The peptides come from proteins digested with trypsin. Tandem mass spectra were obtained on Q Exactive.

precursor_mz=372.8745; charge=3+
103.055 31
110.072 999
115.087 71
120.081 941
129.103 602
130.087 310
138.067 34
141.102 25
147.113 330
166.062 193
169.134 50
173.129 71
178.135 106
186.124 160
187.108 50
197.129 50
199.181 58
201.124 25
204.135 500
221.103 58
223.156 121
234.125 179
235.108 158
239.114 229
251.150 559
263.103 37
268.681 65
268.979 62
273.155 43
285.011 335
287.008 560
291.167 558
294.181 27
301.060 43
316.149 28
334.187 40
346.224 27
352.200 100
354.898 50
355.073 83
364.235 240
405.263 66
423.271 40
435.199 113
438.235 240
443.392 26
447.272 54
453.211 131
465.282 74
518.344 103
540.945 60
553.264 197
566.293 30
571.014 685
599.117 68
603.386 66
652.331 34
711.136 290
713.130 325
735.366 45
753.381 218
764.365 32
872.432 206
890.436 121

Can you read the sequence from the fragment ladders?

Neutral precursor mass: 1115.602 Da, from m/z 372.8745 at charge 3+.

y ions read from the C-terminal end; the starting point is water plus a proton (19.018):
y1 147.113: +128.095 = K
y2 204.135: +57.022 = G
y3 291.167: +87.032 = S
y4 438.235: +147.068 = F
y5 553.264: +115.029 = D
y6 652.331: +99.067 = V
y7 753.381: +101.050 = T
y8 890.436: +137.055 = H
Gap between the last y ion and the whole peptide (MH+): 226.17 = perhaps L/I + L/I

b series, read from the N-terminus, starting from a proton (1.007):
b 364.235: +363.228 = an unread stretch
b 465.282: +101.047 = T

From these steps alone: <226.17>HTVDFSGK.

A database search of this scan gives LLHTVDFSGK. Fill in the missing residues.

LL accounts for the 226.17 gap (calc. 226.168).
Whole peptide: calculated 1115.598 Da, measured 1115.602.

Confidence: high
Peak assignments:
110.07 → imm. H
120.08 → imm. F
129.10 → y1-H2O
130.09 → y1-NH3
147.11 → y1
173.13 → internal TV-CO
186.12 → y2-H2O
187.11 → y2-NH3
199.18 → a2
201.12 → internal TV
204.14 → y2
221.10 → internal HT-H2O
223.16 → internal LH-CO
235.11 → internal FS
239.11 → internal HT
251.15 → internal LH
263.10 → internal DF
273.16 → y3-H2O
291.17 → y3
316.15 → internal TVD
334.19 → internal LHT-H2O
346.22 → b3-H2O
352.20 → internal LHT
364.24 → b3
438.24 → y4
447.27 → b4-H2O
453.21 → internal HTVD
465.28 → b4
553.26 → y5
652.33 → y6
735.37 → y7-H2O
753.38 → y7
872.43 → y8-H2O
890.44 → y8